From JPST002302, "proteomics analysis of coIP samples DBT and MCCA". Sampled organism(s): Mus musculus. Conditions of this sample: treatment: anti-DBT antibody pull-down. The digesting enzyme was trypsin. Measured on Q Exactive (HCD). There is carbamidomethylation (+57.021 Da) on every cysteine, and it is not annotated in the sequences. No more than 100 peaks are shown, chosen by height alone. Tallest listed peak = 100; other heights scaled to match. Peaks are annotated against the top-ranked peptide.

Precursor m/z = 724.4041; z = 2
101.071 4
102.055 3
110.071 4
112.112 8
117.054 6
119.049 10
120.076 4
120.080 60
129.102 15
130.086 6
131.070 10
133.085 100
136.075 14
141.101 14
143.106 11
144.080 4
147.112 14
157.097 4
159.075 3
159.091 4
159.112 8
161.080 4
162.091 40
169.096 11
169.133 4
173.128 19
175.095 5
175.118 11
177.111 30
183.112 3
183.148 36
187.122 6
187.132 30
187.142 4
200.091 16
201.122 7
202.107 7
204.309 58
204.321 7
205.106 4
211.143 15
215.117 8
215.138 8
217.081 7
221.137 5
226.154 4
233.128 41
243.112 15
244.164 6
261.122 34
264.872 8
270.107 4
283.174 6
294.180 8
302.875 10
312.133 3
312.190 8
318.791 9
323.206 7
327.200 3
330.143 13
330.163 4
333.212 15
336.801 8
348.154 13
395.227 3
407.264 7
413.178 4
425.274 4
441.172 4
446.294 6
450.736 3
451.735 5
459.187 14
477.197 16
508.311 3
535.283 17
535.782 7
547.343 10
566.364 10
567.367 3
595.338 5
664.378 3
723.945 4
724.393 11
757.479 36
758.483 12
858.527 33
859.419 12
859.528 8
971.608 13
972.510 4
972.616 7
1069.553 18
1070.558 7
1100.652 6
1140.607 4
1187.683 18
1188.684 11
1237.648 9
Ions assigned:
102.055: imm E
120.080: imm F
129.102: y1-H2O
130.086: y1-NH3
147.112: y1
162.091: a1
233.128: a2
243.112: b2-H2O
261.122: b2
294.180: int(ITP-H2O)
312.190: int(ITP)
330.143: b3-H2O
330.163: int(SEI)
333.212: y3
348.154: b3
425.274: int(ITPI)
446.294: y4
459.187: b4-H2O
477.197: b4
547.343: y5
757.479: y7
758.483: y7+i
858.527: y8
859.528: y8+i
971.608: y9
972.616: y9+i
1100.652: y10
1187.683: y11
1188.684: y11+i
Peptide matches:
1. (+42.01)-FASEITPITISVK: very likely, 85%
Modifications: acetylation on the N-terminus
Theoretical neutral mass: 1446.7970 Da
Precursor error: -2.3 ppm
Matched intensity: 40%
Cleavages seen: 9 of 12
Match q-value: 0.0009
Protein: Acetyl-CoA acetyltransferase, mitochondrial (Acat1, Q8QZT1)
Taxon: Mus musculus
Residues whose order the peaks leave open: F1-A2, P7-I8, S11-V12